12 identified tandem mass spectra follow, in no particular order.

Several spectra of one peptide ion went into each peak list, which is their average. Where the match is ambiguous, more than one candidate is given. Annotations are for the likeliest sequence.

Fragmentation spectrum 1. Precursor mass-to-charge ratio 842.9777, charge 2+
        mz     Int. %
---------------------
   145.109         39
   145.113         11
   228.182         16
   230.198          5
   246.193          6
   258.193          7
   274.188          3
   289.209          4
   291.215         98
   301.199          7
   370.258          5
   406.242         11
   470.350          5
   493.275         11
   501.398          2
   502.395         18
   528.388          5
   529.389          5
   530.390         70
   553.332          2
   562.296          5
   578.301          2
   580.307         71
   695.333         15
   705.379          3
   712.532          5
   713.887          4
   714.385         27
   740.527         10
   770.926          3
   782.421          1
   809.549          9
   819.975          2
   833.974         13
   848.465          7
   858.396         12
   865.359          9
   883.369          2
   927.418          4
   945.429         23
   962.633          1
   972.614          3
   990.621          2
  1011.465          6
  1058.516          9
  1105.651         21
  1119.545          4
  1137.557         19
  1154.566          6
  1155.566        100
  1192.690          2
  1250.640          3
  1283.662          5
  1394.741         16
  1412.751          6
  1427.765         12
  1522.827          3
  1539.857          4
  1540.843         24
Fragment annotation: 291.215 y1 +K(+144.10), 406.242 y2 +D, 493.275 y3 +S, 580.307 y4 +S, 695.333 y5 +D, 858.396 y6 +Y, 945.429 y7 +S, 1058.516 y8 +L, 1155.566 y9 +P, 1427.765 y10 +K(+144.10), 714.385 y10++, 258.193 b1 +(+144.10)-I, 530.390 b2 +K(+144.10), 740.527 b4 +PL, 990.621 b6 +SY, 1105.651 b7 +D, 553.332 b7++, 1192.690 b8 +S, 1394.741 b10 +SD, 274.188 y1-NH3, 562.296 y4-H2O, 927.418 y7-H2O, 1137.557 y9-H2O, 705.379 y10-H2O++, 809.549 b5-H2O, 972.614 b6-H2O, 230.198 a1, 502.395 a2, 712.532 a4, 962.633 a6, 833.974 parent-H2O++, 370.258 int(K(+144.10)P), 145.109 whole tag
Plausible peptides:
- (+144.10)-IK(+144.10)PLSYDSSDK(+144.10) (0.99)

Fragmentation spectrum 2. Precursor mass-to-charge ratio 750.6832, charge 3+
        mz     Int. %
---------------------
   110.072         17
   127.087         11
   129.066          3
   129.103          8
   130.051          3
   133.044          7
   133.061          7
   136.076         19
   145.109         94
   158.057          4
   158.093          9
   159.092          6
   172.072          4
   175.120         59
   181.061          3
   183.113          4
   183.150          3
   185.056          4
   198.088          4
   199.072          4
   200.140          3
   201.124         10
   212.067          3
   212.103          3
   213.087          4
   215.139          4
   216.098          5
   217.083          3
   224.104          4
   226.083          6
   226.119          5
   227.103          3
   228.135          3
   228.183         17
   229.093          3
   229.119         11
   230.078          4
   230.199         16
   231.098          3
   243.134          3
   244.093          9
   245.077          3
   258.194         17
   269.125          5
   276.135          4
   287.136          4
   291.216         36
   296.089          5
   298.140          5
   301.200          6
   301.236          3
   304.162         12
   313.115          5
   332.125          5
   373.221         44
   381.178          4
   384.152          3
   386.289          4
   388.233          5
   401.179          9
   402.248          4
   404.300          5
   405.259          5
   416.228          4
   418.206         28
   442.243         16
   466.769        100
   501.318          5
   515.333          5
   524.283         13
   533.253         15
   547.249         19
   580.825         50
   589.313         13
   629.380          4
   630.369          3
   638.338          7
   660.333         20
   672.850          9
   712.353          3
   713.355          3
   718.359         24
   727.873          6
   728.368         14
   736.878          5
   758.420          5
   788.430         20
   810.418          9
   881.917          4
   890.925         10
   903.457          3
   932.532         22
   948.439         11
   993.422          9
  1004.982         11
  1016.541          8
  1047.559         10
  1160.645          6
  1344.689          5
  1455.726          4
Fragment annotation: 175.120 y1 +R, 304.162 y2 +E, 418.206 y3 +N, 547.249 y4 +E, 660.333 y5 +L, 932.532 y6 +K(+144.10), 466.769 y6++, 1047.559 y7 +D, 524.283 y7++, 1160.645 y8 +I, 580.825 y8++, 638.338 y9++ +D, 258.194 b1 +(+144.10)-I, 373.221 b2 +D, 533.253 b3 +C(+57.02), 158.093 y1-NH3, 287.136 y2-NH3, 401.179 y3-NH3, 1344.689 y10-H3PO4, 672.850 y10-H3PO4++, 736.878 y11-H3PO4++, 810.418 y12-H3PO4++, 230.199 a1, 201.124 int(DI-CO), 215.139 int(LE-CO), 216.098 int(EN-CO), 226.083 int(EN-H2O), 229.119 int(DI), 243.134 int(LE), 244.093 int(EN), 276.135 int(FQ), 386.289 int(K(+144.10)L), 388.233 int(DK(+144.10)), 501.318 int(IDK(+144.10)), 515.333 int(K(+144.10)LE), 629.380 int(K(+144.10)LEN), 630.369 int(DK(+144.10)LE), 133.044 C(cam) immonium, 145.109 whole tag
Plausible peptides:
- (+144.10)-IDC(+57.02)FQS(+79.97)DIDK(+144.10)LENER (0.99)

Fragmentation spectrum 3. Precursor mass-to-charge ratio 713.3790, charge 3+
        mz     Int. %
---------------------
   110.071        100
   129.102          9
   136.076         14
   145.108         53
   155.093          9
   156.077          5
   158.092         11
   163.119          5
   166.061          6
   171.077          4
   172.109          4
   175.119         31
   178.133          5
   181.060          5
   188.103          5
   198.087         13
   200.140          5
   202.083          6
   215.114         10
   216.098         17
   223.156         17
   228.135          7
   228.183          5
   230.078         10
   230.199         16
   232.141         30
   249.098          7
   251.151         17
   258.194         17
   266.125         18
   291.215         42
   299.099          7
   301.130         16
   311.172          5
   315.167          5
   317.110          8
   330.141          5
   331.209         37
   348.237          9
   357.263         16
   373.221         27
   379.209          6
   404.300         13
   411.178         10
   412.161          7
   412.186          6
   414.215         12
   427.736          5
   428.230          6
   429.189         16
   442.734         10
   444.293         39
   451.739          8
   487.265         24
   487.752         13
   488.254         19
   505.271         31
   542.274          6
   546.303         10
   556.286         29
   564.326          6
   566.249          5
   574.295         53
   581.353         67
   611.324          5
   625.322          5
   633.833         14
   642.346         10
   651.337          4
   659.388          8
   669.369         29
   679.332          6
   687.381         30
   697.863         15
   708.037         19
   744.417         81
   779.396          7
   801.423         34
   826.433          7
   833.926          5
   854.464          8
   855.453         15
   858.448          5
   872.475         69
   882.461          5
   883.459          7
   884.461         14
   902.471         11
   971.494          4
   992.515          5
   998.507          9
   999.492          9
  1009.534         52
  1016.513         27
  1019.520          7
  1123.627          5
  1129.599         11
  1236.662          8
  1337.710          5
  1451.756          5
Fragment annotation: 175.119 y1 +R, 232.141 y2 +G, 331.209 y3 +V, 444.293 y4 +I, 581.353 y5 +H, 744.417 y6 +Y, 872.475 y7 +Q, 1009.534 y8 +H, 505.271 y8++, 1236.662 y10 +NI, 1337.710 y11 +T, 1451.756 y12 +N, 826.433 y14++ +SL, 883.459 y15++ +N, 258.194 b1 +(+144.10)-I, 373.221 b2 +D, 487.265 b3 +N, 574.295 b4 +S, 687.381 b5 +L, 801.423 b6 +N, 902.471 b7 +T, 1016.513 b8 +N, 1129.599 b9 +I, 633.833 b10++ +H, 697.863 b11++ +Q, 779.396 b12++ +Y, 158.092 y1-NH3, 215.114 y2-NH3, 564.326 y5-NH3, 855.453 y7-NH3, 428.230 y7-NH3++, 992.515 y8-NH3, 556.286 b4-H2O, 884.461 b7-H2O, 998.507 b8-H2O, 999.492 b8-NH3, 625.322 b10-NH3++, 230.199 a1, 546.303 a4, 659.388 a5, 188.103 int(NT-CO), 198.087 int(NT-H2O), 200.140 int(LN-CO), 202.083 int(NS), 216.098 int(NT), 223.156 int(IH-CO), 228.135 int(LN), 230.078 int(DN), 251.151 int(IH), 266.125 int(HQ), 299.099 int(DNS-H2O), 301.130 int(YH), 315.167 int(NSL), 317.110 int(DNS), 330.141 int(NTN), 379.209 int(IHQ), 414.215 int(YHI), 429.189 int(HQY), 542.274 int(IHQY), 566.249 int(HQYH), 110.071 H immonium, 136.076 Y immonium, 145.108 whole tag
Plausible peptides:
- (+144.10)-IDNSLNTNIHQYHIVGR (0.99)

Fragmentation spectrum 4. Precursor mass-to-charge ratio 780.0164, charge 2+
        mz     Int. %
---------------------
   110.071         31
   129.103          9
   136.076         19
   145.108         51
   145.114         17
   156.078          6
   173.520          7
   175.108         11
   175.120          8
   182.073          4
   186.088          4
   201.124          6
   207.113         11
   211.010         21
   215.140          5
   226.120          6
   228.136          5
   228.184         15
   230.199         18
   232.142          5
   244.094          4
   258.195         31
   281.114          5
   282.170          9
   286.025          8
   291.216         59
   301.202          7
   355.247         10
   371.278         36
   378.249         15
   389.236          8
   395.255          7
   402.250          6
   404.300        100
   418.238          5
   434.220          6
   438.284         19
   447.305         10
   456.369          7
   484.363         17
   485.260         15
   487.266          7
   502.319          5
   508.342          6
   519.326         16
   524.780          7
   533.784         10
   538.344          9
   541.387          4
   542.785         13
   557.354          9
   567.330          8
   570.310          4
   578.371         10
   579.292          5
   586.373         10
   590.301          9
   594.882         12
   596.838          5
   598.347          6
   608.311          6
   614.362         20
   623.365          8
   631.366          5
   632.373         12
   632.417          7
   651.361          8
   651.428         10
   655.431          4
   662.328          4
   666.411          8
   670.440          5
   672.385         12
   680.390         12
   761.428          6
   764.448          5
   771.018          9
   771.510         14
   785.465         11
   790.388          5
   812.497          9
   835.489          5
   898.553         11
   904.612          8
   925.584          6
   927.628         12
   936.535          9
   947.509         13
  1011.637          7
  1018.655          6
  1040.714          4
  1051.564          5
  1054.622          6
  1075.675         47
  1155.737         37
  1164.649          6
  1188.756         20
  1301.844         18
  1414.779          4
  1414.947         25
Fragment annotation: 291.216 y1 +K(+144.10), 404.300 y2 +L, 519.326 y3 +D, 632.417 y4 +I, 904.612 y5 +K(+144.10), 1018.655 y6 +N, 1075.675 y7 +G, 538.344 y7++, 1188.756 y8 +I, 594.882 y8++, 1301.844 y9 +L, 651.428 y9++, 258.195 b1 +(+144.10)-I, 371.278 b2 +L, 484.363 b3 +I, 541.387 b4 +G, 655.431 b5 +N, 927.628 b6 +K(+144.10), 1040.714 b7 +I, 1155.737 b8 +D, 578.371 b8++, 586.373 y8-NH3++, 230.199 a1, 456.369 a3, 771.018 parent-H2O++, 771.510 parent-NH3++, 557.354 int(IGNK(+144.10)), 145.108 whole tag
Plausible peptides:
- (+144.10)-ILIGNK(+144.10)IDLK(+144.10) (0.99)

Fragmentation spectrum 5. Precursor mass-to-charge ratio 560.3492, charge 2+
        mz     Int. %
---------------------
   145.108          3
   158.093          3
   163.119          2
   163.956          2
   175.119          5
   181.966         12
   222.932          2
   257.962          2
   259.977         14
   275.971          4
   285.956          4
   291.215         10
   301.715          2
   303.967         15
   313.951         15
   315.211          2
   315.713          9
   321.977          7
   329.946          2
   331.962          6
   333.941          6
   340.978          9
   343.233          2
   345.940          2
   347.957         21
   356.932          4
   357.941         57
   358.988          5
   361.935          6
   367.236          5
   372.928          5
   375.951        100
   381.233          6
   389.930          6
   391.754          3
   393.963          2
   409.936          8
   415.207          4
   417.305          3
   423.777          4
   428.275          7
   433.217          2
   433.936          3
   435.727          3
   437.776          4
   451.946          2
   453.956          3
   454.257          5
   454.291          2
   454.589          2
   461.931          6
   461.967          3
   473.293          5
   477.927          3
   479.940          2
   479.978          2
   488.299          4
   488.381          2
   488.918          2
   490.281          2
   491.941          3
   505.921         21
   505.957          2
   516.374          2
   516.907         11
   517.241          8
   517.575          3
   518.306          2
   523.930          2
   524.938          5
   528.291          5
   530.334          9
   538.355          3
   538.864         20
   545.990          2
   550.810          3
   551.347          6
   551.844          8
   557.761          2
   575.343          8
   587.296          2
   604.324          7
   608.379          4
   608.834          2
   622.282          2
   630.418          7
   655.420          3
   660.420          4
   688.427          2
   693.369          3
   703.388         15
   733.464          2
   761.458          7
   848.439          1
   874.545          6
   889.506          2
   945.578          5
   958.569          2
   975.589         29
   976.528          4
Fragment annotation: 175.119 y1 +R, 490.281 y4 +MLA, 604.324 y5 +N, 703.388 y6 +V, 417.305 b1 +(+144.10)-K(+144.10), 516.374 b2 +V, 630.418 b3 +N, 761.458 b4 +M, 381.233 b4++, 874.545 b5 +L, 437.776 b5++, 945.578 b6 +A, 473.293 b6++, 158.093 y1-NH3, 587.296 y5-NH3, 488.381 a2, 733.464 a4, 551.347 parent-H2O++, 145.108 whole tag, 551.844 parent-H2O++ M+1
Plausible peptides:
- (+144.10)-K(+144.10)VNMLAR (0.90)

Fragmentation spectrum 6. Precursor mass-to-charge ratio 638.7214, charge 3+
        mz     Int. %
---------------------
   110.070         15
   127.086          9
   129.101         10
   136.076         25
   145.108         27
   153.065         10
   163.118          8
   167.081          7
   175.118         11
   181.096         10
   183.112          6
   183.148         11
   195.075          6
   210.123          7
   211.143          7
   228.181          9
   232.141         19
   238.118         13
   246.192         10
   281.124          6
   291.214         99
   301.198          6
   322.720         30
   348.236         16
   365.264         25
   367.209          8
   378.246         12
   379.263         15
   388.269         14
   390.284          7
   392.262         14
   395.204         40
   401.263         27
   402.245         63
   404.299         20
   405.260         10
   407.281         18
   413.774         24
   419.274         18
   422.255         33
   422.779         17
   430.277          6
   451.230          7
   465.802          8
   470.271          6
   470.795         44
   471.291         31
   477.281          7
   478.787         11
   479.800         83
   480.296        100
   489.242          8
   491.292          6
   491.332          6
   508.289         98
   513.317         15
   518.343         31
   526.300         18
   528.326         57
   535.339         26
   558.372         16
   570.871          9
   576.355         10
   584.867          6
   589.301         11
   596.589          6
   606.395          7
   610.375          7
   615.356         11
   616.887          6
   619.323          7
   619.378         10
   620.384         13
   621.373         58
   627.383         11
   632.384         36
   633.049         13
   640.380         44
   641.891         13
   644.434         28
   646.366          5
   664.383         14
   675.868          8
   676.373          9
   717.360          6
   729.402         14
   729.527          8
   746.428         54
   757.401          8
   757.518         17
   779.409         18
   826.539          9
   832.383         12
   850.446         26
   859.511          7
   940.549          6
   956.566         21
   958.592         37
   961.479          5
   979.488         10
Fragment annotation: 291.214 y1 +K(+144.10), 419.274 y2 +Q, 518.343 y3 +V, 632.384 y4 +N, 746.428 y5 +N, 859.511 y6 +L, 956.566 y7 +P, 478.787 y7++, 644.434 b3 +(+144.10)-K(+144.10)LN, 322.720 b3++, 757.518 b4 +I, 379.263 b4++, 422.779 b5++ +S, 958.592 b6 +N, 479.800 b6++, 528.326 b7++ +P, 584.867 b8++ +L, 641.891 b9++ +N, 401.263 y2-H2O, 402.245 y2-NH3, 615.356 y4-NH3, 729.402 y5-NH3, 470.271 y7-NH3++, 826.539 b5-H2O, 413.774 b5-H2O++, 470.795 b6-H2O++, 471.291 b6-NH3++, 576.355 b8-NH3++, 729.527 a4, 633.049 parent-NH3+++, 183.148 int(PL-CO), 211.143 int(PL), 145.108 whole tag, 480.296 b6++ M+1
Plausible peptides:
- (+144.10)-K(+144.10)LNISNPLNNVQK(+144.10) (0.99)

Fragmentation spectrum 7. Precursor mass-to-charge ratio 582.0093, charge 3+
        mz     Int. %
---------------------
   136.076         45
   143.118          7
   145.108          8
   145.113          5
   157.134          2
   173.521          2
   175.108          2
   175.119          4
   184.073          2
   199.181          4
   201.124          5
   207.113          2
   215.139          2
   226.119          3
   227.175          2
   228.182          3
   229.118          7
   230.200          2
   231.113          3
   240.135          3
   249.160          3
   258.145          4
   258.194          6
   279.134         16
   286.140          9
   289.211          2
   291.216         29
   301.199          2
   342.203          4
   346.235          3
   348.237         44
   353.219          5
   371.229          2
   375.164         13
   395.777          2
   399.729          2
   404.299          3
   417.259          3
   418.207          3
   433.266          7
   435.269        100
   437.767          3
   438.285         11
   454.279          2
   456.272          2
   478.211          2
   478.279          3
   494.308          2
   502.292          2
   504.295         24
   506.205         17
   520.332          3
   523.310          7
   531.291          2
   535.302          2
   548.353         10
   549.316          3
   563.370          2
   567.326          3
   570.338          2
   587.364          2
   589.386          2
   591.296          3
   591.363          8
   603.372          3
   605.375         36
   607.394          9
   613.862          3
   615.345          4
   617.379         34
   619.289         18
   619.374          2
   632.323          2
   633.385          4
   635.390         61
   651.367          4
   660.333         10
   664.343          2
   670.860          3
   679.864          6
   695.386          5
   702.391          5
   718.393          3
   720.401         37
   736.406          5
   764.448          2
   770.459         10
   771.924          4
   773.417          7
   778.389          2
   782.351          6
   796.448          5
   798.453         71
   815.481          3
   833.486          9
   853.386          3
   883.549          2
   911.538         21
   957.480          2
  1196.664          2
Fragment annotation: 291.216 y1 +K(+144.10), 348.237 y2 +G, 435.269 y3 +S, 548.353 y4 +I, 605.375 y5 +G, 720.401 y6 +D, 833.486 y7 +I, 258.194 b1 +(+144.10)-I, 635.390 b4 +YTL, 798.453 b5 +Y, 911.538 b6 +I, 1196.664 b9 +IDG, 417.259 y3-H2O, 587.364 y5-H2O, 702.391 y6-H2O, 815.481 y7-H2O, 504.295 b3-H2O, 617.379 b4-H2O, 230.200 a1, 494.308 a3, 607.394 a4, 770.459 a5, 883.549 a6, 199.181 int(II-CO), 201.124 int(IS), 215.139 int(TL), 227.175 int(II), 229.118 int(ID), 240.135 int(GIS-H2O), 258.145 int(GIS), 286.140 int(IDG), 342.203 int(IID), 136.076 Y immonium, 145.108 whole tag
Plausible peptides:
- (+144.10)-IYTLYIIDGISGK(+144.10) (0.99)

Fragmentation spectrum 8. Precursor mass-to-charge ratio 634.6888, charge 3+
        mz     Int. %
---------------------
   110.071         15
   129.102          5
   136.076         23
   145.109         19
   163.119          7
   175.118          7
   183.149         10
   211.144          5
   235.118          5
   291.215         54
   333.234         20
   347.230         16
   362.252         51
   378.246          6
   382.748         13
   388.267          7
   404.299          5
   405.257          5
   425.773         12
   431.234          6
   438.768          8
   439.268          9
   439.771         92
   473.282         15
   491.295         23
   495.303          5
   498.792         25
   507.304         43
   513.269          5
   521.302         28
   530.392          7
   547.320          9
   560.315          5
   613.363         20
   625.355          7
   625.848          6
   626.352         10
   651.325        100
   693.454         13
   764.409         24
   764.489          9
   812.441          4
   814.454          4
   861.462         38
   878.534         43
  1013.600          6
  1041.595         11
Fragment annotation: 291.215 y1 +K(+144.10), 362.252 y2 +A, 491.295 y3 +E, 651.325 y4 +C(+57.02), 764.409 y5 +I, 861.462 y6 +P, 431.234 y6++, 530.392 b2 +(+144.10)-K(+144.10)L, 693.454 b3 +Y, 347.230 b3++, 764.489 b4 +A, 382.748 b4++, 878.534 b5 +N, 439.771 b5++, 1041.595 b6 +Y, 521.302 b6++, 473.282 y3-H2O, 1013.600 a6, 183.149 int(PI-CO), 211.144 int(PI), 136.076 Y immonium, 145.109 whole tag
Plausible peptides:
- (+144.10)-K(+144.10)LYANYPIC(+57.02)EAK(+144.10) (0.99)

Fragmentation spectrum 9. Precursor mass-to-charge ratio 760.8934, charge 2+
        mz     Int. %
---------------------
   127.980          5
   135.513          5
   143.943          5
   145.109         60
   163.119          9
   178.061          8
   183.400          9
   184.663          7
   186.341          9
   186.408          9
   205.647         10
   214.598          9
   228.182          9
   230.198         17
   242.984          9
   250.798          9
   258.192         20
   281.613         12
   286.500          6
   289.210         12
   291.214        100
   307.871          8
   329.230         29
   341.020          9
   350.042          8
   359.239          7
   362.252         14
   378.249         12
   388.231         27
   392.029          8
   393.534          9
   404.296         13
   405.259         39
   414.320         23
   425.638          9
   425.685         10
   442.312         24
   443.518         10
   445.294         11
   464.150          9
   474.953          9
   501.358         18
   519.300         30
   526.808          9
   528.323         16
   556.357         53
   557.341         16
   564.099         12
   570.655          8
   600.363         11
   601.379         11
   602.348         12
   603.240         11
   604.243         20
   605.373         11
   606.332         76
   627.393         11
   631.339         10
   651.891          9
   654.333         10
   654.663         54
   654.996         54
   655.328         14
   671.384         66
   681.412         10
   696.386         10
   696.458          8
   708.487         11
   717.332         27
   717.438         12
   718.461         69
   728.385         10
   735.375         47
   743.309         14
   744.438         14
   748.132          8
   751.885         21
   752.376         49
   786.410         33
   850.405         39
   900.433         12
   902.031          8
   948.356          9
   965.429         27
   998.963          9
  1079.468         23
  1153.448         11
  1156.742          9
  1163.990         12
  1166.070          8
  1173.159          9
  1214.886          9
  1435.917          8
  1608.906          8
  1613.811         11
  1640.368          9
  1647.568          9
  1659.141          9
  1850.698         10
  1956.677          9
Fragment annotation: 291.214 y1 +K(+144.10), 405.259 y2 +N, 519.300 y3 +N, 606.332 y4 +S, 735.375 y5 +E, 850.405 y6 +D, 965.429 y7 +D, 1079.468 y8 +N, 258.192 b1 +(+144.10)-I, 329.230 b2 +A, 442.312 b3 +L, 556.357 b4 +N, 671.384 b5 +D, 786.410 b6 +D, 388.231 y2-NH3, 230.198 a1, 414.320 a3, 751.885 parent-H2O++, 752.376 parent-NH3++, 145.109 whole tag
Plausible peptides:
- (+144.10)-IALNDDESNNK(+144.10) (0.99)

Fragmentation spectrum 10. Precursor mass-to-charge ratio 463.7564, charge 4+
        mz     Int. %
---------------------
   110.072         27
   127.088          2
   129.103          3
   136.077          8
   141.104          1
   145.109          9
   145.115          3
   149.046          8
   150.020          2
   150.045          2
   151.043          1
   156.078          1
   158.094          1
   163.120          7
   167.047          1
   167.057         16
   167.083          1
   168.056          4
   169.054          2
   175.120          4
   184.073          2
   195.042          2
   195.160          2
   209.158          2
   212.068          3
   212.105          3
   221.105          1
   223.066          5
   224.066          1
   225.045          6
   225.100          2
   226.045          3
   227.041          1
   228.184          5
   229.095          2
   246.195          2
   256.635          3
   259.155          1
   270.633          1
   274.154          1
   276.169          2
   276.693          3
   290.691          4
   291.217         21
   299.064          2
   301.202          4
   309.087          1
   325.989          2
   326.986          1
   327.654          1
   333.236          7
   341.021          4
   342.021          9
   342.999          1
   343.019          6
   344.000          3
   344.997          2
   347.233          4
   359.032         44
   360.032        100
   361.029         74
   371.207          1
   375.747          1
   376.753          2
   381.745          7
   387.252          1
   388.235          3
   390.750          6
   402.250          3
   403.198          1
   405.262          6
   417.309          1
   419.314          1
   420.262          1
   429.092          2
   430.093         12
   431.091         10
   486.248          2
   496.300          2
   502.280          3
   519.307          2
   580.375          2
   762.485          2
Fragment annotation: 291.217 y1 +K(+144.10), 405.262 y2 +N, 519.307 y3 +N, 417.309 b1 +(+144.10)-K(+144.10), 209.158 b1++, 580.375 b2 +Y, 290.691 b2++, 347.233 b3++ +I, 390.750 b4++ +S, 496.300 b6++ +PN, 387.252 y2-H2O, 388.235 y2-NH3, 502.280 y3-NH3, 762.485 b4-H2O, 381.745 b4-H2O++, 136.077 Y immonium, 145.109 whole tag
Plausible peptides:
- (+144.10)-K(+144.10)YISPNNNNNNK(+144.10) (0.90)

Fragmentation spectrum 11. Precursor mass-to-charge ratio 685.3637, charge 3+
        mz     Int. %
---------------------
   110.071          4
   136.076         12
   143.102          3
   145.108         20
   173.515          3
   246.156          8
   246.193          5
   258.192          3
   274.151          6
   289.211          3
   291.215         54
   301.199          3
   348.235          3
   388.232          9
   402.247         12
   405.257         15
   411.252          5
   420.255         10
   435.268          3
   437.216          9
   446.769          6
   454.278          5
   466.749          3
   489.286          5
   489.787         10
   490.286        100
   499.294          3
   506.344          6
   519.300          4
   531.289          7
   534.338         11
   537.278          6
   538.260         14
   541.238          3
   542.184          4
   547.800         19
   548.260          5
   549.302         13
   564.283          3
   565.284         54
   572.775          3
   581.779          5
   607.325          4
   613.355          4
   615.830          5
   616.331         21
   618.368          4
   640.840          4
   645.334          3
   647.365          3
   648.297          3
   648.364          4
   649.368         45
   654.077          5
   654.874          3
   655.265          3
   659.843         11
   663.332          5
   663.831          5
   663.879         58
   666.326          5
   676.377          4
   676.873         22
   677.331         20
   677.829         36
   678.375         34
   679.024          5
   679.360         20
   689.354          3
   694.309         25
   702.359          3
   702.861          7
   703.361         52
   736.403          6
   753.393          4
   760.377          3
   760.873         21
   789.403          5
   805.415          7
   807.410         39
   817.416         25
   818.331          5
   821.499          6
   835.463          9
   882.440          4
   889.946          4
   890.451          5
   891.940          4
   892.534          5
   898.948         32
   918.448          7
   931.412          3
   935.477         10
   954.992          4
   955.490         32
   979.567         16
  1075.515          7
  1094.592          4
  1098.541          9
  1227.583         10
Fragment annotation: 291.215 y1 +K(+144.10), 420.255 y2 +E, 549.302 y3 +E, 821.499 y4 +K(+144.10), 411.252 y4++, 892.534 y5 +A, 446.769 y5++, 979.567 y6 +S, 490.286 y6++, 1094.592 y7 +D, 547.800 y7++, 616.331 y8++ +H, 659.843 y9++ +S, 703.361 y10++ +S, 760.873 y11++ +D, 817.416 y12++ +I, 898.948 y13++ +Y, 258.192 b1 +(+144.10)-L, 534.338 b3 +YI, 649.368 b4 +D, 736.403 b5 +S, 1075.515 b8 +SHD, 538.260 b8++, 581.779 b9++ +S, 753.393 b11++ +AK(+144.10), 882.440 b13++ +EE, 402.247 y2-H2O, 531.289 y3-H2O, 607.325 y8-H2O++, 889.946 y13-H2O++, 805.415 b6-H2O, 572.775 b9-H2O++, 506.344 a3, 679.360 parent-H2O+++, 110.071 H immonium, 136.076 Y immonium, 145.108 whole tag, 890.451 y13-H2O++ M+1
Plausible peptides:
- (+144.10)-LYIDSSHDSAK(+144.10)EEK(+144.10) (0.99)

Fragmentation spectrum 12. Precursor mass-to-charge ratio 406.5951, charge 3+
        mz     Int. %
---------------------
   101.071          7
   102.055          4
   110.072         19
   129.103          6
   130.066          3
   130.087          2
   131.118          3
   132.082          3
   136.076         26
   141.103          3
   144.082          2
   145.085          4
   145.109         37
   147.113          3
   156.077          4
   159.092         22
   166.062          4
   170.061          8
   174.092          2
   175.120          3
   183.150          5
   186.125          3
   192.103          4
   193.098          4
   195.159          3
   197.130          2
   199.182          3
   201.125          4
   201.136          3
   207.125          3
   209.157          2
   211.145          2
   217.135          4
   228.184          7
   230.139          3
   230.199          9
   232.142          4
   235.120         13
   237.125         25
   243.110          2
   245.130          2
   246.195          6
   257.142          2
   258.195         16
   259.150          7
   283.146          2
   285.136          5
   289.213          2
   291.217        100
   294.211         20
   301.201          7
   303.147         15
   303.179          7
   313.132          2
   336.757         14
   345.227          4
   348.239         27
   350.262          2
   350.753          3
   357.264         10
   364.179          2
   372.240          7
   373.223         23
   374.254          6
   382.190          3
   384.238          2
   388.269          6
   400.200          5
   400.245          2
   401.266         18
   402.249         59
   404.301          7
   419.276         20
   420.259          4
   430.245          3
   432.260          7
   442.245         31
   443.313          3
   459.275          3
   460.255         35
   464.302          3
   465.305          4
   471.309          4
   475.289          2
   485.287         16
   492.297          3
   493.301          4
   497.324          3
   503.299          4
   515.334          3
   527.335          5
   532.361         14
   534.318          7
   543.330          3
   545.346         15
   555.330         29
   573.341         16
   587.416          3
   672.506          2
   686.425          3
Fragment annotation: 291.217 y1 +K(+144.10), 419.276 y2 +Q, 532.361 y3 +I, 258.195 b1 +(+144.10)-L, 373.223 b2 +D, 460.255 b3 +S, 573.341 b4 +L, 686.425 b5 +I, 401.266 y2-H2O, 402.249 y2-NH3, 515.334 y3-NH3, 442.245 b3-H2O, 555.330 b4-H2O, 230.199 a1, 345.227 a2, 432.260 a3, 545.346 a4, 201.125 int(SL), 101.071 Q immonium, 145.109 whole tag
Plausible peptides:
- (+144.10)-LDSLIIQK(+144.10) (0.99)

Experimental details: Taxonomy: Plasmodium falciparum. Peptide fragmentation: HCD.